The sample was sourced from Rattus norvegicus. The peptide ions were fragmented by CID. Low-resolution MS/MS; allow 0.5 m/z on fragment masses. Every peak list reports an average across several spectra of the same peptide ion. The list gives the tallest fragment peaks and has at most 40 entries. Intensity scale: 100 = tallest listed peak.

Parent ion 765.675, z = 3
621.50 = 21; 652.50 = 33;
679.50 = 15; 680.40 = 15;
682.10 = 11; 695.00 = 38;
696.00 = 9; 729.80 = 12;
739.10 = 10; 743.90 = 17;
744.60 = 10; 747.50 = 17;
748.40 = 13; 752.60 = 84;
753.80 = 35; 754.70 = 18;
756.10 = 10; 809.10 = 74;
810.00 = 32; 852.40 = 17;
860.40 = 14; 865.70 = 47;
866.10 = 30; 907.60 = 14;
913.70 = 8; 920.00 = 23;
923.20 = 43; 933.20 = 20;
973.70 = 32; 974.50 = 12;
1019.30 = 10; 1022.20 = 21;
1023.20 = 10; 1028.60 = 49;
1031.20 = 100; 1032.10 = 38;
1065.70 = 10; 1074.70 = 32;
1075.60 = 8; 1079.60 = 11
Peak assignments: 621.50 y10++; 695.00 y11++; 752.60 y12++; 809.10 y13++; 865.70 y14++; 907.60 b8+; 923.20 y15++; 973.70 y16++; 1031.20 y17++; 1074.70 y18++
Peptide matches:
1. FSDTDLLDFGQC[Carbamidomethyl]VDQNHQR | 0.99
Formula: C96H143N29O35S | Calculated mass: 2294.0022 Da | Source protein: N-acetylneuraminate lyase (Npl, Q66H59) | Location: 174-192 | Organism: Rattus norvegicus